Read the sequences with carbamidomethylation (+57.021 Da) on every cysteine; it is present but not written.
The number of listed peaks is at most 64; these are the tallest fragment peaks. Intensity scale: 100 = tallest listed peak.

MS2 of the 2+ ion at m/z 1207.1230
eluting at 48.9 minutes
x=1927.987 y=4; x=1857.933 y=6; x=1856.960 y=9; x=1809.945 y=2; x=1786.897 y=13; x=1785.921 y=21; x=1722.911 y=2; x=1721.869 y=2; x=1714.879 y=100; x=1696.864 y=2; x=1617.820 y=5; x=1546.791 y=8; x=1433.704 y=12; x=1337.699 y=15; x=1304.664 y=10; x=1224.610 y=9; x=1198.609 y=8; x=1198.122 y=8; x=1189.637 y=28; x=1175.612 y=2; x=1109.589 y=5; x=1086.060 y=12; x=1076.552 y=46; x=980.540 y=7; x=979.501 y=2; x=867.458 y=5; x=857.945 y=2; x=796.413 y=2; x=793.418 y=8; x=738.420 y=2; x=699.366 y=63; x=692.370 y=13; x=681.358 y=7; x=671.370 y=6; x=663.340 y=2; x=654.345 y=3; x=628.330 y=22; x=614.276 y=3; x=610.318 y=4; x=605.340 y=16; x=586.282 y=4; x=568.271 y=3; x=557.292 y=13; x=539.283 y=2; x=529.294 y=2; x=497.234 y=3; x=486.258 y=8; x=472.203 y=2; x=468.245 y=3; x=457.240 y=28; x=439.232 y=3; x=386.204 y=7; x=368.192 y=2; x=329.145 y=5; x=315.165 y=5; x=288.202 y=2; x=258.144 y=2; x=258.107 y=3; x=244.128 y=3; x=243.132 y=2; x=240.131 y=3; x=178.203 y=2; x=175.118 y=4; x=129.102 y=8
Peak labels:
y1 175.118
b2 243.132
int. KD 244.128
int. DAA 258.107
int. EK 258.144
y2 288.202
int. KDA 315.165
int. DAAA 329.145
int. KDAA 386.204
b4-H2O 468.245
b4 486.258
a5 529.294
b5-H2O 539.283
b5 557.292
y5 605.340
b6-H2O 610.318
b6 628.330
a7 671.370
b7-H2O 681.358
y6 692.370
b7 699.366
y7 793.418
b8 796.413
y15++ 857.945
b9 867.458
y8 979.501
b10 980.540
y9 1076.552
y20++ 1086.060
b11 1109.589
y10 1189.637
precursor-H2O++ 1198.122
precursor-NH3++ 1198.609
b12 1224.610
y11 1304.664
b13 1337.699
y12 1433.704
y13 1546.791
y14 1617.820
y15-H2O 1696.864
y15 1714.879
b16 1721.869
y16 1785.921
y17 1856.960
y18 1927.987
Shortlist:
1. LEKDAAAPALEDLPWTSPGYLR [almost certain, 99%]
Modified residues: none
Error: -0.4 ppm
Intensity explained: 85%
Bonds covered: 17 of 21
Neutral mass: 2412.231 Da

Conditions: Note that fragmentation was by HCD. Origin: chemical peptide synthesis.